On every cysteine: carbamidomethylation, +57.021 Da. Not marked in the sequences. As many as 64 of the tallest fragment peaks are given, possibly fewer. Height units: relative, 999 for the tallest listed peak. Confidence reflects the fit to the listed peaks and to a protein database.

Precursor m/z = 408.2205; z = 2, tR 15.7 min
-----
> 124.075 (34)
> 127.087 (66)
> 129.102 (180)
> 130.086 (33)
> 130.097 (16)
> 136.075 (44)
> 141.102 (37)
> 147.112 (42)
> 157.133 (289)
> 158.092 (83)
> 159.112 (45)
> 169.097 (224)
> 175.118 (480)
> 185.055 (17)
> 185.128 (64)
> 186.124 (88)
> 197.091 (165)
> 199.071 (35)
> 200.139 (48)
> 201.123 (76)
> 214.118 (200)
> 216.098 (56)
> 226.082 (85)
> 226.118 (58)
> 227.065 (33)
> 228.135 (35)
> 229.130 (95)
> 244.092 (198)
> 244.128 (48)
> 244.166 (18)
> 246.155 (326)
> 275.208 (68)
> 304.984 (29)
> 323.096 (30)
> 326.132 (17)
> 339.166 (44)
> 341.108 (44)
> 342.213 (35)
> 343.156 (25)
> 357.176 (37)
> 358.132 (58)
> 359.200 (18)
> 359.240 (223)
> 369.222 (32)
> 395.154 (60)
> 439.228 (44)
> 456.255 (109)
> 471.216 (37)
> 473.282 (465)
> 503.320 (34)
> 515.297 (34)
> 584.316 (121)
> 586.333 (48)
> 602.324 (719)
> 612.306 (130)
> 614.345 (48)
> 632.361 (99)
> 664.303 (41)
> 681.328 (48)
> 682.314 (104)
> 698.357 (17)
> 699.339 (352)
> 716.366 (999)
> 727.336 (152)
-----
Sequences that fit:
#1 VNENLAR (0.99)
Modifications: none
Elemental formula: C33H58N12O12
Precursor error: -4.0 ppm
Intensity explained: 72%
Protein match: Microtubule nucleation factor SSNA1 (Ssna1, Q9JJ94)
Protein positions: 57-63
Species: Mus musculus
Measured neutral mass: 814.426 Da
Residues whose order the peaks leave open: none
Assignments: 175.118 (y1), 246.155 (y2), 359.240 (y3), 473.282 (y4), 602.324 (y5), 716.366 (y6), 214.118 (b2), 158.092 (y1-NH3), 229.130 (y2-NH3), 342.213 (y3-NH3), 456.255 (y4-NH3), 584.316 (y5-H2O), 698.357 (y6-H2O), 699.339 (y6-NH3), 197.091 (b2-NH3), 326.132 (b3-NH3), 186.124 (a2), 157.133 (int LA-CO), 185.128 (int LA), 200.139 (int NL-CO), 216.098 (int NE-CO), 226.082 (int NE-H2O), 228.135 (int NL), 244.092 (int NE), 339.166 (int ENL-H2O), 357.176 (int ENL), 358.132 (int NEN), 471.216 (int NENL)

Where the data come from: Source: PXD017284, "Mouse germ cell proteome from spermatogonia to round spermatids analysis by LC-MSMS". The analysed material came from Mus musculus. The sample: material: male germ cells; time: round spermatids; fraction: fraction 1. The protein sample was treated with trypsin for digestion. These are HCD spectra acquired on Q Exactive HF.